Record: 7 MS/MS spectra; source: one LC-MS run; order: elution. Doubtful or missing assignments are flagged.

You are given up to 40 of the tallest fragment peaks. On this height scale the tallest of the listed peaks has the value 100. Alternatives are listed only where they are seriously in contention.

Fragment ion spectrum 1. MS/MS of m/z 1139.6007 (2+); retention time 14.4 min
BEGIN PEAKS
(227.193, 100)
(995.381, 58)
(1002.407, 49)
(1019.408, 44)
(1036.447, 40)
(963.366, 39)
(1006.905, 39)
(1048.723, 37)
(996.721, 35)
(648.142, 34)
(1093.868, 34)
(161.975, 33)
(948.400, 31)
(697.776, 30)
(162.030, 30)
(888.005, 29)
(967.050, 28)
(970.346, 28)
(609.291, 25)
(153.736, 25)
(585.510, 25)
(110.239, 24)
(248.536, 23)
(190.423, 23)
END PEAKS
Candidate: no peptide assigned

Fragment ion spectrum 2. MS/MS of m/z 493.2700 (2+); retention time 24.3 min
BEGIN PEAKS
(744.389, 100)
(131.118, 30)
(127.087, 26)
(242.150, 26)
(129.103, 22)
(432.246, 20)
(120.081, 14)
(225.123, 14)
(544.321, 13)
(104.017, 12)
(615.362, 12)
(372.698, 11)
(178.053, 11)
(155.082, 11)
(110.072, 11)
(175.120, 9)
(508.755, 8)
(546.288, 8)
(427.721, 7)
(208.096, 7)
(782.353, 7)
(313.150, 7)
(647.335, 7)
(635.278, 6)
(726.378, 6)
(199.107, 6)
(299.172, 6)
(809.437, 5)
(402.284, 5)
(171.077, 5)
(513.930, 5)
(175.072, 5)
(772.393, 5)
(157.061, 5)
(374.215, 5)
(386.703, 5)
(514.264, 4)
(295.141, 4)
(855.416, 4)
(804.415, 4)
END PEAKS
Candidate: IQPTNPTSK
Match confidence: probable
Modified residues: none
Elemental formula: C42H72N12O15
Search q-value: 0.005
Ion assignments: y1-H2O at 129.103, internal-PT at 199.107, b2-NH3 at 225.123, b2 at 242.150, internal-PTN-H2O at 295.141, internal-PTN at 313.150, y7++ at 372.698, y8-H2O++ at 427.721, y4 at 432.246, y5 at 546.288, y6 at 647.335, y7-H2O at 726.378, y7 at 744.389, y8-NH3 at 855.416

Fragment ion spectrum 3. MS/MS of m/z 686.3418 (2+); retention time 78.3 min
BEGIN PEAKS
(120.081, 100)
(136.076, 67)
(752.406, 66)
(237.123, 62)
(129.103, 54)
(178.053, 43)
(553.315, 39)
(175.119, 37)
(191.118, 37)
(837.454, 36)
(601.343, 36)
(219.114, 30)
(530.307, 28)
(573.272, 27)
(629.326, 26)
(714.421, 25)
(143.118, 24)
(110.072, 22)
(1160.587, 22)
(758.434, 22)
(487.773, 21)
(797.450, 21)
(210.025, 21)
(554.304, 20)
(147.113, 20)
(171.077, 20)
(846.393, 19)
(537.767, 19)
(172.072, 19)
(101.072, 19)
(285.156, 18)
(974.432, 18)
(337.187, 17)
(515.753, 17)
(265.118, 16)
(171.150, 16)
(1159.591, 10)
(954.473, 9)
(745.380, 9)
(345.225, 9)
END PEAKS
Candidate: AFEYM[Oxidation]LAGQGIR
Match confidence: probable
Modified residues: oxidation on M5
Elemental formula: C61H94N16O18S
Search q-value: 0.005
Ion assignments: immonium Q at 101.072, immonium F at 120.081, immonium Y at 136.076, y1 at 175.119, a2 at 191.118, b2 at 219.114, y3 at 345.225, y5 at 530.307, y6 at 601.343, y7 at 714.421

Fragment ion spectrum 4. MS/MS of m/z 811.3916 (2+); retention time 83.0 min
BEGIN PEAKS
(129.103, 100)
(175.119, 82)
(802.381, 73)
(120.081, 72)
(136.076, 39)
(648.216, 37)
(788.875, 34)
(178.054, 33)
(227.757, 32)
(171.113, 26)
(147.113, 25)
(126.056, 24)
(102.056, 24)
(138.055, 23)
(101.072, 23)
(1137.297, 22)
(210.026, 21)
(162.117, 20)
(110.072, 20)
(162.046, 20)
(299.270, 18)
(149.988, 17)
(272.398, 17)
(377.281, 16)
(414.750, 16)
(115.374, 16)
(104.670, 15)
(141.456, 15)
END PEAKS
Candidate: no confident match

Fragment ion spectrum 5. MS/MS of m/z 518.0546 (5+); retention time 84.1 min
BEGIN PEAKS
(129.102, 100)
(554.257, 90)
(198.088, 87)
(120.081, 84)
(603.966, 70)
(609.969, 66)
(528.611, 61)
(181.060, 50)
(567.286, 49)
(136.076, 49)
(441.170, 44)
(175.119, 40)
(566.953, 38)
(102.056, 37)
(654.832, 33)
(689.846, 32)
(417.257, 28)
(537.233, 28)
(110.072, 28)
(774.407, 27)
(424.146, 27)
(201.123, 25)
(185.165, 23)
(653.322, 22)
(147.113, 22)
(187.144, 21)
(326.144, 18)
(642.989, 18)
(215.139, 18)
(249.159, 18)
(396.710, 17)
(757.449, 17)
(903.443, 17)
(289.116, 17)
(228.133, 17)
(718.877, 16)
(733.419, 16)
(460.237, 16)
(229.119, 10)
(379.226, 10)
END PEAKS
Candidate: no confident match

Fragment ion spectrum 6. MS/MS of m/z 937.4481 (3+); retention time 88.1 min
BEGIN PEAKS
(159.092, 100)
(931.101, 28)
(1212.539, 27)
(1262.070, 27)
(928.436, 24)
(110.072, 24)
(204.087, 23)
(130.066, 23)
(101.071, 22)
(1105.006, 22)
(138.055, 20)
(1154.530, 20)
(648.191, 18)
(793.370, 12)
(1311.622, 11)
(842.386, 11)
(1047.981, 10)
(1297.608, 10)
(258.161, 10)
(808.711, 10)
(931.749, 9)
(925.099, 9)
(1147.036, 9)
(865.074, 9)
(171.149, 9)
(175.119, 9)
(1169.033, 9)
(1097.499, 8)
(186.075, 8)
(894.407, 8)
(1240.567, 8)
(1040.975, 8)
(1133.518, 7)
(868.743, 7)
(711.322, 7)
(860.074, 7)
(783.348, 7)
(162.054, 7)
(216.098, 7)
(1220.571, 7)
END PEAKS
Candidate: no reliable match

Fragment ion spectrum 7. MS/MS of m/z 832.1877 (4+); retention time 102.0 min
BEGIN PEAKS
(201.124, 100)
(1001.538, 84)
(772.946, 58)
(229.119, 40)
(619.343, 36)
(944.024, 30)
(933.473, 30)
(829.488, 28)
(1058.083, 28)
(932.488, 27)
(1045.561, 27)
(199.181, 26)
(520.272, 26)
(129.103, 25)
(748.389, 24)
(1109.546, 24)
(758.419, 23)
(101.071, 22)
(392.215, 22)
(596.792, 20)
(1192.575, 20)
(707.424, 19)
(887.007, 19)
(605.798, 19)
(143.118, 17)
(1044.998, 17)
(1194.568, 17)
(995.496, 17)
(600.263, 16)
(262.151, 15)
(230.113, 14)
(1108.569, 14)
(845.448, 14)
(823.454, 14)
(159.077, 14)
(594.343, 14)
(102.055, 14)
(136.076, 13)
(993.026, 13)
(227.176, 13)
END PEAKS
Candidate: IITHPNFNGNTLDNDIM[Oxidation]LIKLSSPATLNSR
Match confidence: probable
Modified residues: oxidation on M17
Elemental formula: C144H237N41O47S
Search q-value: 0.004
Ion assignments: a2 at 199.181, b2 at 227.176, y2 at 262.151, b11-NH3++ at 596.792, y7 at 758.419, b7 at 823.454, y8 at 845.448, y9 at 932.488, y10 at 1045.561, b10 at 1108.569, b11-NH3 at 1192.575

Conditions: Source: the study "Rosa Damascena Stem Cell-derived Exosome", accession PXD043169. Taxon: Rosa x damascena. The sample: material: stem cell-derived exosome; extract: SDS-PAGE in-gel tryptic digest. The proteins underwent trypsin digestion. The experiment used Q Exactive as its mass spectrometer.